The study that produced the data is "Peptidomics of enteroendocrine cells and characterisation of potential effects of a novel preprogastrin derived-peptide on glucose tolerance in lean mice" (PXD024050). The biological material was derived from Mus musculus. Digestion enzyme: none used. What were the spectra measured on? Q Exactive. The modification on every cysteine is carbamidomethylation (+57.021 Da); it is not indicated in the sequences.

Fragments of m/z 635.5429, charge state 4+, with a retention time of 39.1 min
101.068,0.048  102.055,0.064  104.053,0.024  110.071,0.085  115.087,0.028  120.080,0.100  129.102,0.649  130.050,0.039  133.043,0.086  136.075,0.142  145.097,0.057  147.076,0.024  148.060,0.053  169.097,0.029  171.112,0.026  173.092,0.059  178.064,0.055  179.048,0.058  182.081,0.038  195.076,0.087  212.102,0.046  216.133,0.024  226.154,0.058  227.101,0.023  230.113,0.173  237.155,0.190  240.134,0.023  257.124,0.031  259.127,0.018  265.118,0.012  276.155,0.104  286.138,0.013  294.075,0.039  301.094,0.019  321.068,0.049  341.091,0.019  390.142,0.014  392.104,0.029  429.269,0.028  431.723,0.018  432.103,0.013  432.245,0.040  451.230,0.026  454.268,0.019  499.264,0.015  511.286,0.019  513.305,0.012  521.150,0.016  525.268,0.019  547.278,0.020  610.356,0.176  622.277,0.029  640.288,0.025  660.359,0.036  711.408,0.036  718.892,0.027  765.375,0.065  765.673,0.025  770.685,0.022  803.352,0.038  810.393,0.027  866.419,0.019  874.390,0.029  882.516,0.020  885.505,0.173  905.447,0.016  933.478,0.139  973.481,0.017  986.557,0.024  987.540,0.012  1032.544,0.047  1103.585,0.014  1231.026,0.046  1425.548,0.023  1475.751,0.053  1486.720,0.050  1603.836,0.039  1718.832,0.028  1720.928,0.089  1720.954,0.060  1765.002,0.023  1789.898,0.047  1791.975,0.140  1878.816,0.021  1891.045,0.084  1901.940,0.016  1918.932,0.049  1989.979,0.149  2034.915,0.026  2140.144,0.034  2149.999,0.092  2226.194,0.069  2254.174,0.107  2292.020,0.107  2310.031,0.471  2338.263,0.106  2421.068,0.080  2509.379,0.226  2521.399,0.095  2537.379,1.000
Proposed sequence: TQCCAEADKESCLTPKLDGVKE
Confidence: 0.99
Modified residues: only the fixed ones
Chemical formula: C102H171N29O40S3
Monoisotopic mass: 2538.1400 Da
Protein: Albumin (Alb, P07724)
Location: 190-211
Organism: Mus musculus
Measured neutral mass: 2538.142 Da
Peaks accounted for: {"2310.031": "y20", "610.356": "internal-PKLDGV", "230.113": "b2", "885.505": "y8", "1989.979": "y18", "2292.020": "y20-H2O", "276.155": "y2", "2149.999": "y19", "133.043": "immonium C(cam)", "2421.068": "y21-NH3", "102.055": "immonium E", "1475.751": "y13", "148.060": "y1", "1918.932": "y17", "1789.898": "y16", "212.102": "b2-H2O", "432.245": "y4", "130.050": "y1-H2O", "1603.836": "y14", "660.359": "y6", "392.104": "internal-CCA", "1718.832": "y15", "986.557": "y9", "770.685": "y20(3+)", "547.278": "y5", "511.286": "internal-PKLDG", "454.268": "internal-PKLD", "259.127": "y2-NH3", "1901.940": "y17-NH3", "521.150": "internal-CCAE", "390.142": "b3", "286.138": "internal-LDG"}